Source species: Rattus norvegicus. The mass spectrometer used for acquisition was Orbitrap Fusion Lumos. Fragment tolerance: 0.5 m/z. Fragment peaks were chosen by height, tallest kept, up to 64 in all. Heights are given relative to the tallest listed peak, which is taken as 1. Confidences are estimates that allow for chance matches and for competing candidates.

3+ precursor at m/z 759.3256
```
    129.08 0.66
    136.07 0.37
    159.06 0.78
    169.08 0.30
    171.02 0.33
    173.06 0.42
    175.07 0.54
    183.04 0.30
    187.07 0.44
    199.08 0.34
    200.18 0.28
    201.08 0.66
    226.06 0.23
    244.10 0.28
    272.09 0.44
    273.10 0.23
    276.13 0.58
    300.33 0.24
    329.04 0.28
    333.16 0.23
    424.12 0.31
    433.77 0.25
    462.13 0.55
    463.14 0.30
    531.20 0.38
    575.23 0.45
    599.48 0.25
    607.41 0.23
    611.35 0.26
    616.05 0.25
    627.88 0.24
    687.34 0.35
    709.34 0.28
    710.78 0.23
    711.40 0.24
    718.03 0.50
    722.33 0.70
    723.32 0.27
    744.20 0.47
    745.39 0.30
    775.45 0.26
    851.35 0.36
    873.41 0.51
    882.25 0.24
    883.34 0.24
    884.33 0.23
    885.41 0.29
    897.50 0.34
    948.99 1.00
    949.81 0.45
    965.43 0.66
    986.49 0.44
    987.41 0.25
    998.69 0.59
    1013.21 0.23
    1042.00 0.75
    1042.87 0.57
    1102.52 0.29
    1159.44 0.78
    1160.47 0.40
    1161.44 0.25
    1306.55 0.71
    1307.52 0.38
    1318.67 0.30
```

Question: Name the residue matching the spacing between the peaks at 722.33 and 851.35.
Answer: Here the gap is 129.02, a match for glutamate (E) with its residue mass of 129.04.

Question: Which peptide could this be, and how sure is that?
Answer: IS(ph)VCDEDKFGHNEFIGETR (0.99)

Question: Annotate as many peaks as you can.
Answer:
m/z 175.07: y1
m/z 276.13: y2
m/z 462.13: y4
m/z 575.23: y5
m/z 722.33: y6
m/z 851.35: y7
m/z 965.43: y8
m/z 1102.52: y9
m/z 1159.44: y10
m/z 1306.55: y11
m/z 718.03: y12++
m/z 775.45: y13++
m/z 897.50: y15++
m/z 948.99: y16++
m/z 998.69: y17++
m/z 183.04: b2-H3PO4
m/z 744.20: b7-H3PO4
m/z 607.41: b11-H3PO4++
m/z 723.32: y6 iso1
m/z 1160.47: y10 iso1
m/z 1307.52: y11 iso1

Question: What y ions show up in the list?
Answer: y1, y2, y4, y5, y6, y7, y8, y9, y10, y11, y12, y13, y15, y16 and y17.

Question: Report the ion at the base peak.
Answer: That peak, m/z 948.99, is y16++: the last 16 residues (CDEDKFGHNEFIGETR), charge 2+.